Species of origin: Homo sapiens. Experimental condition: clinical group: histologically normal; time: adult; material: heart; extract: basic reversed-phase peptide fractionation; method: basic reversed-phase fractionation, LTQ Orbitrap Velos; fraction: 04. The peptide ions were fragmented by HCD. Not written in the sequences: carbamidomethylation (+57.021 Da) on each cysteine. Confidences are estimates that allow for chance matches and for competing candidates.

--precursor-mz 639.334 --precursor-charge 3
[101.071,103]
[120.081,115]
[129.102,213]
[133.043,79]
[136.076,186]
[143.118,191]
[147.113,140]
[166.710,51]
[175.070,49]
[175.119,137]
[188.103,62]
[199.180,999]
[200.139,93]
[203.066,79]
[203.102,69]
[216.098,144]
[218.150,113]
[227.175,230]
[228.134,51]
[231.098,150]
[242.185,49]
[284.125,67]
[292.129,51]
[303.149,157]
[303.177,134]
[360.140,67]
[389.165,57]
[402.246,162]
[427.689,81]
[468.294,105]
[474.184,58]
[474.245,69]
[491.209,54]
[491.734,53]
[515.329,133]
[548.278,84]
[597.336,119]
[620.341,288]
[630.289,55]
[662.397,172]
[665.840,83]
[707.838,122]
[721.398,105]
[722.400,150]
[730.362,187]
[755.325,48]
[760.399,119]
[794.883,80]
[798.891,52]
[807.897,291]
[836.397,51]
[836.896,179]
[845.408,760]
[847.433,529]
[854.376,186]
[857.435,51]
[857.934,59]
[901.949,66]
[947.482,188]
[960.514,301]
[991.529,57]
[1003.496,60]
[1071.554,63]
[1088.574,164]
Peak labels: 101.071 [immonium Q], 129.102 [y1-H2O], 136.076 [immonium Y], 147.113 [y1], 199.180 [a2], 200.139 [y2-H2O], 203.102 [TE-CO internal], 218.150 [y2], 227.175 [b2], 231.098 [TE internal], 360.140 [TEE internal], 468.294 [y4], 474.184 [TEEN internal], 597.336 [y5], 665.840 [y11 2+], 730.362 [y12 2+], 760.399 [y6], 794.883 [y13 2+], 836.397 [y14-H2O 2+], 836.896 [y14-NH3 2+], 845.408 [y14 2+], 847.433 [y7], 901.949 [y15 2+], 960.514 [y8], 1071.554 [y9-NH3], 1088.574 [y9]
Candidates:
1) LITEENQQLSYEHIAK, confident
Chemical formula: C84H134N22O29
Calculated mass: 1914.9687 Da
Intensity explained: 57%
Neutral mass: 1914.980 Da
Stretches of unproven order: N6-Q7, H13-I14